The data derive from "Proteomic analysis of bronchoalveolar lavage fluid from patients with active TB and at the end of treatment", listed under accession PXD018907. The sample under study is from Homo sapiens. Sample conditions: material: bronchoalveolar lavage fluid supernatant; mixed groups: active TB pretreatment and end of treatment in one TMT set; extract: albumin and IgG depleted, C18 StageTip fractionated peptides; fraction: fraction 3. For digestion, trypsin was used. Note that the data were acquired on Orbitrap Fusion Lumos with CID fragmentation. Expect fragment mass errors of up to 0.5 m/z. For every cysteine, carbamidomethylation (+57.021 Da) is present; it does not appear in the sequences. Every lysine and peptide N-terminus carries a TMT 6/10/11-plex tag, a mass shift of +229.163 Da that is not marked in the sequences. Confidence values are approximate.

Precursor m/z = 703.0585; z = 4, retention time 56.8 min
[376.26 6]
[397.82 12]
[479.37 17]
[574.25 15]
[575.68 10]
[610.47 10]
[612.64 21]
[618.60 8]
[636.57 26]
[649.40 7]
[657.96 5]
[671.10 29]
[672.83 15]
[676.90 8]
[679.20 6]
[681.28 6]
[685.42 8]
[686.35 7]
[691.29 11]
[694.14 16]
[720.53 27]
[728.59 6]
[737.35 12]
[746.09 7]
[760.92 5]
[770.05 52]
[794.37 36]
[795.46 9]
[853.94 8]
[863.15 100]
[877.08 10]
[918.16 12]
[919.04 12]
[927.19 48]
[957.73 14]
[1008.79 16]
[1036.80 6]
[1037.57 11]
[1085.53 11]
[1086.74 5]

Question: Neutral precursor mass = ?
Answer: In daltons, 2808.205, from (m/z − 1.00728) × 4.

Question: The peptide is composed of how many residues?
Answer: A total of 21 residues.

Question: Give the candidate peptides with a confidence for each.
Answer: SPCYGYQWVSEEHEEAHHTAY
Confidence: 0.99
Competing matches: none in contention

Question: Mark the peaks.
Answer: y11^2 676.90 | y13^2 770.05 | y14^2 863.15 | y14^3 575.68 | y15^3 618.60 | y16^2 1008.79 | y16^3 672.83 | y18^3 746.09 | b3 574.25 | b4 737.35 | b5 794.37 | b5^2 397.82 | b7 1085.53 | b20^3 877.08 | y6-18 681.28 | y13-18^2 760.92 | y14-18^2 853.94 | y8^2 or b6^2 479.37 | y12^2 or b10-18^2 720.53 | b13-18^2 or y15-18^2 918.16 | y15^2 or b13^2 927.19 | b5 13C 795.46

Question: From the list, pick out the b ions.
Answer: b3, b4, b5, b7 and b20.

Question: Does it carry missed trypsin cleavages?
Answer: No.

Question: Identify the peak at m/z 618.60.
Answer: m/z 618.60 represents y15^3, namely the last 15 residues (QWVSEEHEEAHHTAY), charge 3+.

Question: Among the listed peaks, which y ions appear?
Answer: y11, y13, y14, y15, y16 and y18.